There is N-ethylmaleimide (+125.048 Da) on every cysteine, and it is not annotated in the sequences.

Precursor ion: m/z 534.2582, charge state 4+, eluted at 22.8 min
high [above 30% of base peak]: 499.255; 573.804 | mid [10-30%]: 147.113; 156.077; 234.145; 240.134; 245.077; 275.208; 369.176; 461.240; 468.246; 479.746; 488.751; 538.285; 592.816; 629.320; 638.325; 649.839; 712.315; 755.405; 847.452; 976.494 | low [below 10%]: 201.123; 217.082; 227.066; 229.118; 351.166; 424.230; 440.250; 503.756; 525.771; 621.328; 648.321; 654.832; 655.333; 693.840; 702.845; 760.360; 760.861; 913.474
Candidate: EKEVEDEEAVEAKDEEKK (prob. 0.99)
Modifications: none
Formula: C88H144N22O39
Calculated monoisotopic mass: 2132.9961 Da
Explained intensity: 56%
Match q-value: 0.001
Protein: Heat shock protein 90 (hsp-90, Q18688)
Position in protein: 215-232
Peak identities: [(147.113, "y1"), (201.123, "int EV-CO"), (217.082, "int ED-CO"), (227.066, "int ED-H2O"), (229.118, "int EV"), (240.134, "b2-H2O"), (245.077, "int ED"), (275.208, "y2"), (369.176, "b3-H2O"), (424.230, "y7^2+"), (468.246, "b4-H2O"), (479.746, "y8-H2O^2+"), (488.751, "y8^2+"), (538.285, "y9^2+"), (573.804, "y10^2+"), (629.320, "y11-H2O^2+"), (638.325, "y11^2+"), (648.321, "y5"), (693.840, "y12-H2O^2+"), (702.845, "y12^2+"), (712.315, "b6-H2O"), (760.360, "y13^2+"), (760.861, "y13^2+ isotope"), (847.452, "y7"), (976.494, "y8")]

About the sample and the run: Sample: Caenorhabditis elegans. Experimental condition: material: whole worms; genotype: wild type; time: day 5 of adulthood; extract: diGly (K-ε-GG) peptide enrichment; treatment: vector RNAi (control). Protease for the digest: trypsin. MS2 spectra: HCD, acquired on Q Exactive HF.